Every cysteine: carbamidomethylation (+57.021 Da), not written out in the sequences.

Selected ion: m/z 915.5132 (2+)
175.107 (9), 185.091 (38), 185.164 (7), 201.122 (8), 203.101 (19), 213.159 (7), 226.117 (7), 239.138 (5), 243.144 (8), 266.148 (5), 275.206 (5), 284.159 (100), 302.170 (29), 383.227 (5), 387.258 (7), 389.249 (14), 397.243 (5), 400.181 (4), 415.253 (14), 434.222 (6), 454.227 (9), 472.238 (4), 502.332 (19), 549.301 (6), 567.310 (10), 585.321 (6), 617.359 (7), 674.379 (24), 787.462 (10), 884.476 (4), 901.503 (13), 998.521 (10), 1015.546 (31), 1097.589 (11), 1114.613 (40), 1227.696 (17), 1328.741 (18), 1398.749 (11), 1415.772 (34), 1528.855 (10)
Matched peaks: 175.107 -> a2, 185.091 -> b2-H2O, 185.164 -> internal VI-CO, 201.122 -> internal TV, 203.101 -> b2, 213.159 -> internal VI, 243.144 -> internal NK, 275.206 -> y2, 284.159 -> b3-H2O, 302.170 -> b3, 387.258 -> a4, 389.249 -> y3, 397.243 -> b4-H2O, 400.181 -> internal NLGD, 415.253 -> b4, 502.332 -> y4, 549.301 -> y10-NH3++, 585.321 -> b6-H2O, 617.359 -> y5, 674.379 -> y6, 787.462 -> y7, 884.476 -> y8-NH3, 901.503 -> y8, 998.521 -> y9-NH3, 1015.546 -> y9, 1097.589 -> y10-NH3, 1114.613 -> y10, 1227.696 -> y11, 1328.741 -> y12, 1398.749 -> y13-NH3, 1415.772 -> y13, 1528.855 -> y14
What it could be:
- TTVISTIVNNLGDINKK | 99%
Formula: C79H140N22O27; Monoisotopic mass: 1829.0258 Da; Mass error: -7.6 ppm; Matched intensity: 91%; Bonds covered: 14 of 16; Protein: ATP-dependent exoDNAse (Exonuclease V) alpha subunit-helicase superfamily I member-like protein (Fjoh_4515, A5FBA5); Residues: 53-69; Taxon: Flavobacterium johnsoniae; Neutral mass: 1829.012 Da

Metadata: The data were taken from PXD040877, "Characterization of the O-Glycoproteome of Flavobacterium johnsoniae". The specimen is from Flavobacterium johnsoniae UW101. Experimental condition: strain: UW101; material: soluble fraction; extract: SDS-PAGE gel bands, trypsin digest. Digestion: trypsin. The spectra were recorded on Orbitrap Fusion Lumos.